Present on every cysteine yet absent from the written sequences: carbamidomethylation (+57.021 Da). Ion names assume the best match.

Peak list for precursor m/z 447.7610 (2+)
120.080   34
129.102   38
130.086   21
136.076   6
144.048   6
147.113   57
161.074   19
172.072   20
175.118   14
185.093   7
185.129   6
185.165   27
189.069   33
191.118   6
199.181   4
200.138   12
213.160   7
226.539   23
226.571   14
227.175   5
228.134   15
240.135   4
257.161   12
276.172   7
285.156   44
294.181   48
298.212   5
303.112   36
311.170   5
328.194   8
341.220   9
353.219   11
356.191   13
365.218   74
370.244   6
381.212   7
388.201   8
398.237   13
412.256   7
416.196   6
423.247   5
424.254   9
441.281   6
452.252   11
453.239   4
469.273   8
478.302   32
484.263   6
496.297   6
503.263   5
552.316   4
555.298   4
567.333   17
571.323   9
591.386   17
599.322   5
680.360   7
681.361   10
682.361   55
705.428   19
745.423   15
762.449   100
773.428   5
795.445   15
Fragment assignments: 175.12 [y1]; 185.17 [a2]; 213.16 [b2]; 381.21 [b4-H2O]; 452.25 [b5-H2O]; 496.30 [y4]; 567.33 [y5]; 682.36 [y6]; 795.45 [y7]
Best candidate: VLDAAIHR 0.85
Mods: none; Monoisotopic mass: 893.5083 Da; Error: -1.0 ppm; Protein's organism: Fervidobacterium pennivorans; Observed mass: 893.507 Da; Peptide ends: one end was not made by the enzyme; Order taken from the database: A5-H7

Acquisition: The sample was obtained from Fervidobacterium pennivorans DSM 9078. Sample details: strain: DSM 9078; genome: CP003260. The peptides come from proteins digested with trypsin. The instrument in this experiment was Orbitrap Exploris 480.